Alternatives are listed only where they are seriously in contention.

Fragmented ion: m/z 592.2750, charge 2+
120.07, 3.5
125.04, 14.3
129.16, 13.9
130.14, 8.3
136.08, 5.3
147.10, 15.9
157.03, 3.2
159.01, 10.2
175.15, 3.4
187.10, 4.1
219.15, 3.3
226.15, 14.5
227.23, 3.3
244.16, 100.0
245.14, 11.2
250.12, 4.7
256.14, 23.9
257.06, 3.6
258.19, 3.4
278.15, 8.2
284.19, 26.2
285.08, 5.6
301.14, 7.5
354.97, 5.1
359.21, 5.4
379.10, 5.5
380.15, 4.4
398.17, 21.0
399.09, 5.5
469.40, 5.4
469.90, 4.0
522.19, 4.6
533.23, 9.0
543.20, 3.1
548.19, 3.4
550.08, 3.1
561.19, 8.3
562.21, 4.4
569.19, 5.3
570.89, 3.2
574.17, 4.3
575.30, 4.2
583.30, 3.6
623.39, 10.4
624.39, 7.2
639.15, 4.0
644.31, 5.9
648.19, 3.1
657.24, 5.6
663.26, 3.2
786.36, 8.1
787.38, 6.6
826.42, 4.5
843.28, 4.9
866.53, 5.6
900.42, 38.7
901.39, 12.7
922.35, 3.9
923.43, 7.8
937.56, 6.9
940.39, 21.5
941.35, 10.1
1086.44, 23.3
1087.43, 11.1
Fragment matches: 147.10 [y1 +K] | 244.16 [y2 +P] | 359.21 [y3 +D] | 522.19 [y4 +Y] | 623.39 [y5 +T] | 786.36 [y6 +Y] | 900.42 [y7 +N] | 1086.44 [y8 +W] | 284.19 [b2 +PW] | 398.17 [b3 +N] | 561.19 [b4 +Y] | 940.39 [b7 +TYD] | 129.16 [y1-H2O] | 226.15 [y2-H2O] | 543.20 [b4-H2O] | 644.31 [b5-H2O] | 922.35 [b7-H2O] | 923.43 [b7-NH3] | 256.14 [a2] | 533.23 [a4] | 583.30 [prec-H2O++] | 136.08 [imm Y] | 159.01 [imm W] | 399.09 [b3 iso1] | 901.39 [y7 iso1] | 941.35 [b7 iso1] | 1087.43 [y8 iso1]
Match: PWNYTYDPK (0.99)
Mods: none
Theoretical neutral mass: 1182.5346 Da
Precursor mass error: +0.7 ppm
Matched intensity: 69%
Cleavages seen: 8 of 8
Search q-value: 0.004
Species: Homo sapiens
Precursor neutral mass: 1182.535 Da
Residues the ladder does not order: none

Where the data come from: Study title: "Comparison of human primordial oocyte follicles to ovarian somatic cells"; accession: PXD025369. The material is from Homo sapiens. Experimental condition: clinical group: ovarian surgery patients. The peptides result from digestion with trypsin. Spectra were acquired by HCD fragmentation; the instrument was Orbitrap Eclipse. MS2 resolution: low (0.5 m/z tolerance).